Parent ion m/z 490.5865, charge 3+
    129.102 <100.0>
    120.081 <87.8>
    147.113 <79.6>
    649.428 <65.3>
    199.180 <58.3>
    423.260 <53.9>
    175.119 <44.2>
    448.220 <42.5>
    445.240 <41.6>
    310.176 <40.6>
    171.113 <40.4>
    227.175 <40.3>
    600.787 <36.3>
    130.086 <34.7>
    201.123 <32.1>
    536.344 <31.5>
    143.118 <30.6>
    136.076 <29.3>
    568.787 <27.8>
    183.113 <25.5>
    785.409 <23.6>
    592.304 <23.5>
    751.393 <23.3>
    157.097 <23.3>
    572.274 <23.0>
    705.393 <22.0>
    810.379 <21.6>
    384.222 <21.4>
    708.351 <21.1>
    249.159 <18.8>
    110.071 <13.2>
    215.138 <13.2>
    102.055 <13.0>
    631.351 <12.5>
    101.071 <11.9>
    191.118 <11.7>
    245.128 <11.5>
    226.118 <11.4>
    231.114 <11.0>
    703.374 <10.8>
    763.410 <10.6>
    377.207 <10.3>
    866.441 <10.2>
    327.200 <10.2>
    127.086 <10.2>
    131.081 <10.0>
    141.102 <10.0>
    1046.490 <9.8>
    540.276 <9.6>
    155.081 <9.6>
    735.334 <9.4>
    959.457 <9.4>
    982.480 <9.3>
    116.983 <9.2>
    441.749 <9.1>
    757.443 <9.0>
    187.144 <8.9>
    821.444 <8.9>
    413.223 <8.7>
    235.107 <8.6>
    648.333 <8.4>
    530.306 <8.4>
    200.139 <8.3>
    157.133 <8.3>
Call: IGVGPSSSHTVGPM(+15.99)K (99%)
Chemical formula: C62H104N18O21S
Precursor mass error: +2.2 ppm
Intensity explained: 33%
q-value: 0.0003
Protein: L-serine dehydratase (VC_1300, Q9KSF6)
Residues: 10-24
Residues whose order the peaks leave open: I1-G2, S7-H9, T10-V11, P13-M14
Peak assignments:
* 129.102 = y_1-H2O
* 147.113 = y_1
* 448.220 = y_4
* 171.113 = b_2
* 600.787 = y_12 2+
* 130.086 = y_1-NH3
* 143.118 = a_2
* 568.787 = y_12-CH4SO 2+
* 572.274 = y_11 2+
* 384.222 = y_4-CH4SO
* 110.071 = imm H
* 327.200 = b_4
* 1046.490 = y_10
* 540.276 = b_12 2+
* 959.457 = y_9
* 648.333 = y_6

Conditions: The sample originates from Vibrio cholerae O1 biovar El Tor str. N16961. Experimental condition: material: cell lysate immunoprecipitate; genotype: wild type with empty vector control; treatment: anti-FLAG pull-down; medium: LB; time: mid-log phase. Proteolytic enzyme: trypsin. MS2 spectra: HCD, acquired on Q Exactive Plus.